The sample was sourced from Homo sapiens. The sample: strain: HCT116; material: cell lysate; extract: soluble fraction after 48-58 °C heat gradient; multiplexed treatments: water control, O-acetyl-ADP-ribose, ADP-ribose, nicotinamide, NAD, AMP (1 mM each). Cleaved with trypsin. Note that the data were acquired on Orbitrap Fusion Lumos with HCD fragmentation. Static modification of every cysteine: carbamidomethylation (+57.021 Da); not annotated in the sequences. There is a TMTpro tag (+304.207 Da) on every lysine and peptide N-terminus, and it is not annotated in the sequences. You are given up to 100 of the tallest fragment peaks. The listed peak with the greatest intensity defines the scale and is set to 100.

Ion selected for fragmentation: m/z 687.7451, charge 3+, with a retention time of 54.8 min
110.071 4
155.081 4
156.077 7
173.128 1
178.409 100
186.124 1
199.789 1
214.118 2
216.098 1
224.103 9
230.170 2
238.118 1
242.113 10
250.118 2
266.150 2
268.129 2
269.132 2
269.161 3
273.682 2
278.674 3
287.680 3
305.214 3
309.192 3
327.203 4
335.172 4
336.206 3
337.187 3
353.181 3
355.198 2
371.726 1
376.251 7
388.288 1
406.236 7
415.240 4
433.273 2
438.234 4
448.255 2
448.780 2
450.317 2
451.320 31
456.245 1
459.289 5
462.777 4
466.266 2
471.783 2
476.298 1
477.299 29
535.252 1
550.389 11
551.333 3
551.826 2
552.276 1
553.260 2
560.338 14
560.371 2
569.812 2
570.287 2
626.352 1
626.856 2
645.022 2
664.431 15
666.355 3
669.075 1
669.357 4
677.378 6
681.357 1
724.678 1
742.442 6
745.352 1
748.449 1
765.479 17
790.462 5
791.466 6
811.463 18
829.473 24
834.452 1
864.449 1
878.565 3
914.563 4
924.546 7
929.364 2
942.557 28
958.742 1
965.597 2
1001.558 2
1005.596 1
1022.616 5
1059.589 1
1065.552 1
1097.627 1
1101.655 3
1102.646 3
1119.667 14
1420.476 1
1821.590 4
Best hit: ATPPASLPGSLTNVK
Match probability: 0.99
Modifications: only the fixed ones
Molecular formula: C80[13C]14H159N19[15N]4O27
Calculated mass: 2060.2127 Da
Error: +0.4 ppm
Matched intensity: 55%
Backbone bonds with an ion: 12 of 14
Specificity: one end was not made by the enzyme
Order taken from the database: P3-A5
Labelled peaks: int PG 155.08, int NV-28 186.12, int NV 214.12, int TN 216.10, int PGS-18 224.10, int PGS 242.11, int PPA 266.15, whole tag 305.21, int PPAS 353.18, int SLPG 355.20, b1 376.25, y1 451.32, int PGSLT 456.25, b2-18 459.29, int PPASL 466.27, b2 477.30, y2 550.39, y8-18^2+ 551.33, y8-17^2+ 551.83, y8^2+ 560.34, int PGSLTN 570.29, y3 664.43, b5 742.44, y4-17 748.45, y4 765.48, b6-18 811.46, b6 829.47, y5 878.57, a7 914.56, b7-18 924.55, b7 942.56, y6 965.60, y7-17 1005.60, y7 1022.62, y8-18 1101.66, y8-17 1102.65, y8 1119.67